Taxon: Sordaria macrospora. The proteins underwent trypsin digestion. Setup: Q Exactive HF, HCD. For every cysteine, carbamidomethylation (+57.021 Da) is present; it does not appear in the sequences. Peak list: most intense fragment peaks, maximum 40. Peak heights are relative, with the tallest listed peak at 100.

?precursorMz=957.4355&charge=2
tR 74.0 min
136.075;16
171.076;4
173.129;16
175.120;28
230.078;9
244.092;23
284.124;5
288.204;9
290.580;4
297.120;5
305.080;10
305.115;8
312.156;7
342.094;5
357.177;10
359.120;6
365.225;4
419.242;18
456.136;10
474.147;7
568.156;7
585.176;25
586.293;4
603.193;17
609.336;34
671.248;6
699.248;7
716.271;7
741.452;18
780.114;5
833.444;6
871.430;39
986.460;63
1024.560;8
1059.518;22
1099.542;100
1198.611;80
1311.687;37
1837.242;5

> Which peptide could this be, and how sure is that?
EDDNELVIDFDSAYLR
Confidence: probable

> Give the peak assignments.
136.075 immonium Y, 175.120 y1, 230.078 DN internal, 244.092 NE internal, 288.204 y2, 342.094 b3-H2O, 357.177 NEL internal, 359.120 DNE internal, 456.136 b4-H2O, 474.147 b4, 585.176 b5-H2O, 603.193 b5, 609.336 y5, 699.248 b6-NH3, 716.271 b6, 871.430 y7, 986.460 y8, 1099.542 y9, 1198.611 y10, 1311.687 y11